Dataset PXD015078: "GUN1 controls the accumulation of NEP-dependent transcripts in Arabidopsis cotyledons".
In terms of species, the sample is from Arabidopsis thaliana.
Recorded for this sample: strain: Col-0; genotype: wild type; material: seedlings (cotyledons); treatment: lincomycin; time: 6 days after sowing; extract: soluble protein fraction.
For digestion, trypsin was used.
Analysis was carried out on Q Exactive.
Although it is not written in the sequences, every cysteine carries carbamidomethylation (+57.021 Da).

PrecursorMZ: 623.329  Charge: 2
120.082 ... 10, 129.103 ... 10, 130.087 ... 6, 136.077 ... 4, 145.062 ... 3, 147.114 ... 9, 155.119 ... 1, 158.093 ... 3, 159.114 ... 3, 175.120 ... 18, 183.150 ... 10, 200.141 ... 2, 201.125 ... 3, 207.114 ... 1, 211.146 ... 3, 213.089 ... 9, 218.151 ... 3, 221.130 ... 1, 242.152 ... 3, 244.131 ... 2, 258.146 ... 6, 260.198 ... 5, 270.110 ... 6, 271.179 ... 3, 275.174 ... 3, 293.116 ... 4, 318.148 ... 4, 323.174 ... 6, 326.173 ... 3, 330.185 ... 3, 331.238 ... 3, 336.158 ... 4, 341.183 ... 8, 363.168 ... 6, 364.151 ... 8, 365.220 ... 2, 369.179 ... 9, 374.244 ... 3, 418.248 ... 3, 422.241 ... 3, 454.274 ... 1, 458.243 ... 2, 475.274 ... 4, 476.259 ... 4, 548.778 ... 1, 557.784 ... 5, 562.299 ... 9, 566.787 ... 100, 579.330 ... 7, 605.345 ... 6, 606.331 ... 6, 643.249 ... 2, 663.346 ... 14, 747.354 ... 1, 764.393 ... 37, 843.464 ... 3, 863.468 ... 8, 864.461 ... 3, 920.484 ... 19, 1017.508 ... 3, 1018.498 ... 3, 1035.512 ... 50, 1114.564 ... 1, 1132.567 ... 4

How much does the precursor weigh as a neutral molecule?
Take the m/z, subtract 1.00728, multiply what remains by 2, and you get 1244.643 Da.

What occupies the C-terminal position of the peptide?
R = arginine.

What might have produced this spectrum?
1) LPN(deam)GVTTSAQTR 99%

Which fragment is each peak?
566.787: y11 2+
1035.512: y10
764.393: y7
920.484: y9
175.120: y1
663.346: y6
183.150: a2
213.089: int PN(deam)
562.299: y5
369.179: int PN(deam)GV
863.468: y8
270.110: int PN(deam)G
323.174: y6-H2O 2+
258.146: int GVT
557.784: y11-H2O 2+
1132.567: y11
211.146: b2
326.173: b3
158.093: y1-NH3
1017.508: y10-H2O
201.125: int VT
458.243: y4-NH3
1114.564: y11-H2O

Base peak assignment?
Assignment for m/z 566.787: y11 2+, i.e. the last 11 residues (PNGVTTSAQTR), charge 2+.